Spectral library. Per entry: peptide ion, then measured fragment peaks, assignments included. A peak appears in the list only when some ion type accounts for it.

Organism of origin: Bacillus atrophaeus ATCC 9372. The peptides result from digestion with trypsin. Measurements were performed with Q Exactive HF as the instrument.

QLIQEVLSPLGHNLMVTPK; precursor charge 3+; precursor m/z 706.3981
147.112	22	y1
173.128	11	int. LS-CO
200.139	9	int. NL-CO
201.123	14	int. LS
214.154	61	a2
224.138	19	b2-H2O
225.122	16	b2-NH3
226.154	17	y2-H2O
228.134	9	int. NL
242.150	68	b2
244.165	100	y2
258.107	29	int. QE
337.222	11	b3-H2O
338.206	16	b3-NH3
345.213	29	y3
355.234	26	b3
357.176	17	int. QEV
371.192	19	int. IQE
470.260	18	y8²⁺
498.767	13	y9²⁺
575.321	10	y5
594.322	15	b5-H2O
595.313	25	b5-NH3
603.837	60	y11²⁺
647.355	39	y12²⁺
693.392	15	b6-H2O
700.397	29	precursor-H2O³⁺
703.895	19	y13²⁺
753.433	18	y14²⁺
762.926	12	b14-H2O²⁺
802.445	22	y7
806.474	9	b7-H2O
817.952	17	y15²⁺
828.443	13	b15-H2O²⁺
873.467	31	y16-NH3²⁺
881.973	9	y16²⁺
893.505	16	b8-H2O
938.521	15	y17²⁺
996.531	42	y9
1206.667	58	y11
1293.700	29	y12
1406.793	16	y13
Reliability: 0.99

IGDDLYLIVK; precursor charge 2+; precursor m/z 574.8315
84.081	7	imm. K-NH3
86.097	100	imm. L/I
129.102	12	y1-H2O
130.086	6	y1-NH3
136.075	10	imm. Y
143.117	4	a2
147.113	6	y1
171.113	6	b2
286.138	3	b3
635.410	3	y5
677.307	5	b6
978.540	3	y8
1035.564	10	y9
Reliability: 0.99

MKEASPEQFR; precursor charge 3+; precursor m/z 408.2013
102.055	8	imm. E
104.053	35	imm. M
120.081	24	imm. F
158.092	13	y1-NH3
175.119	29	y1
199.108	17	int. PE-CO
227.102	18	int. PE
260.140	6	b2
322.187	30	y2
322.657	9	b6²⁺
329.666	21	y5-H2O²⁺
330.163	10	y5-NH3²⁺
338.674	58	y5²⁺
355.160	10	int. PEQ
416.211	14	int. KEAS
432.237	8	y3-H2O
433.220	20	y3-NH3
450.245	100	y3
460.222	6	b4
529.245	15	b5-H2O
547.254	17	b5
561.277	38	y4-H2O
579.289	67	y4
676.341	46	y5
Reliability: 0.98